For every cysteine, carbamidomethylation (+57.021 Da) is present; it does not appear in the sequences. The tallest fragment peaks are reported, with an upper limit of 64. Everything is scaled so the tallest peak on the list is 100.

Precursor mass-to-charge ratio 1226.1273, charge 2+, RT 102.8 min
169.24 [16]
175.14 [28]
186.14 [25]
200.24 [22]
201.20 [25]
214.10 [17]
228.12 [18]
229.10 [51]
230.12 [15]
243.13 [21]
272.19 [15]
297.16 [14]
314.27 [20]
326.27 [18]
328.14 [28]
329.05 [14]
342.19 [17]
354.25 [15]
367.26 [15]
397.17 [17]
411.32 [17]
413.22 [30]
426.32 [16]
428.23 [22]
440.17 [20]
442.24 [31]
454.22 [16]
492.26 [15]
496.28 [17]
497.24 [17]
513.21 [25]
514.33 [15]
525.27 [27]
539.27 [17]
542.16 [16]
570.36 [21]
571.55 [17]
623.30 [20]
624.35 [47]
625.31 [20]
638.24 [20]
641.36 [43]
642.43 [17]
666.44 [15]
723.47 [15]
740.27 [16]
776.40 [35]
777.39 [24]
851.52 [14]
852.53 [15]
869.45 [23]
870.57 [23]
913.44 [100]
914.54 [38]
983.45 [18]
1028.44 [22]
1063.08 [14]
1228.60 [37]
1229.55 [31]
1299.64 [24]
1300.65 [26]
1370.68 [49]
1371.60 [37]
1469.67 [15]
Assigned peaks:
mz,ion
175.14,y(1)
201.20,a(2)
228.12,y(2)-H2O
229.10,b(2)
328.14,b(3)
428.23,y(4)-H2O
442.24,b(4)
496.28,b(5)-NH3
513.21,b(5)
570.36,b(6)
623.30,b(7)-H2O
624.35,b(7)-NH3
625.31,b(7)-NH3+i
641.36,b(7)
642.43,b(7)+i
723.47,b(8)-NH3
740.27,b(8)
776.40,y(8)
851.52,b(9)-H2O
852.53,b(9)-NH3
869.45,b(9)
913.44,y(9)
914.54,y(9)+i
1028.44,y(10)
1228.60,y(12)
1229.55,y(12)+i
1299.64,y(13)
1370.68,y(14)
1371.60,y(14)+i
1469.67,y(15)
Top hit: DLVNAGAVELVAATVDHGVSSEAAR
Posterior probability: 0.99
Theoretical neutral mass: 2450.2401 Da
Share of listed intensity explained: 59%
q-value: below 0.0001
Protein: Aspartyl/glutamyl-tRNA(Asn/Gln) amidotransferase subunit B (gatB, A0QUX1)
Position in protein: 345-369
Precursor neutral mass: 2450.240 Da
Order not fixed by the main ion series: D1-L2, T14-V15, G18-A24

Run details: The biological material was derived from Mycolicibacterium smegmatis. Cells grown in 7H9 to OD600 0.8, lysed by lysozyme, bead-beating and sonication; proteins run briefly on SDS-PAGE, in-gel trypsin digestion; nanoLC on Orbitrap Fusion, HCD, label-free. The digesting enzyme was trypsin. Instrument of acquisition: Orbitrap Fusion. Low-resolution MS/MS; allow 0.5 m/z on fragment masses.